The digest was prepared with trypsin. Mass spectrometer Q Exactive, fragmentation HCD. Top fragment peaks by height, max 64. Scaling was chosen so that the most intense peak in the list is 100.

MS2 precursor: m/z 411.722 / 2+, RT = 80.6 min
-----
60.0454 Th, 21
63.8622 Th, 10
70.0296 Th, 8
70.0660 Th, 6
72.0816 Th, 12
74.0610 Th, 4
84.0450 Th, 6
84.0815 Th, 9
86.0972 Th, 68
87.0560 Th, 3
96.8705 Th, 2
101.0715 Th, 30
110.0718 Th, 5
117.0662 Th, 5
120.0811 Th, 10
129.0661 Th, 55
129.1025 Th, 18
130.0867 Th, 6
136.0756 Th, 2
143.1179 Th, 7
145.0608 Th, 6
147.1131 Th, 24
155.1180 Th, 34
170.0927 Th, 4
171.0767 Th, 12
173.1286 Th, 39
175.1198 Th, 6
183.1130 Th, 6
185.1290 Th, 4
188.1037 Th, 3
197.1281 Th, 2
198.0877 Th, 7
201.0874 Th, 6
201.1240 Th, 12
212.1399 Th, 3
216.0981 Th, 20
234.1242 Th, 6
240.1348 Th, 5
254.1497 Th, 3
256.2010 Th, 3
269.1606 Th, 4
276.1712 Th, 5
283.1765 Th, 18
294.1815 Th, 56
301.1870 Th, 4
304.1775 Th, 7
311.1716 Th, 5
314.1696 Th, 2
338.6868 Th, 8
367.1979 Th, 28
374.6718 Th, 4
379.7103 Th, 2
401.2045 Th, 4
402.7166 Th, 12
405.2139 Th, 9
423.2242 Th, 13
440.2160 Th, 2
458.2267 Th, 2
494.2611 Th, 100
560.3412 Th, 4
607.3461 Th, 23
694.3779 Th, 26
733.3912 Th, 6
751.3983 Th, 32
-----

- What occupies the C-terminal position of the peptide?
  Lysine [K].

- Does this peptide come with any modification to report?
  Negative.

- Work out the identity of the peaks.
  y1 +K = 147.1131, y2 +F = 294.1815, y3 +E = 423.2242, y4 +A = 494.2611, y5 +I = 607.3461, y5++ = 304.1775, y6 +S = 694.3779, y7 +G = 751.3983, b2 +AG = 129.0661, b3 +S = 216.0981, y1-H2O = 129.1025, y1-NH3 = 130.0867, y2-H2O = 276.1712, y3-H2O = 405.2139, y6-H2O++ = 338.6868, y7-H2O = 733.3912, y7-H2O++ = 367.1979, b3-H2O = 198.0877, b4-H2O = 311.1716, a2 = 101.0715, a3 = 188.1037, prec-H2O++ = 402.7166, int. GS-CO = 117.0662, int. GS = 145.0608, int. SI-CO = 173.1286, int. SI-H2O = 183.1130, int. IA = 185.1290, int. AE = 201.0874, int. SI = 201.1240, int. IAE = 314.1696, int. SIAE = 401.2045, imm S = 60.0454, imm E-H2O = 84.0450, imm K-NH3 = 84.0815, imm L/I = 86.0972, imm F = 120.0811

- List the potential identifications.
  1. AGSIAEFK (very high, 99%)

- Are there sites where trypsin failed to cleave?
  Zero missed sites.

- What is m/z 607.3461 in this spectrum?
  The ion y5 accounts for m/z 607.3461: the last 5 residues (IAEFK), charge 1+.

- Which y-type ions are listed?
  y1, y2, y3, y4, y5, y6 and y7.

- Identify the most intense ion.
  m/z 494.2611 is identified as y4, representing the last 4 residues (AEFK), charge 1+.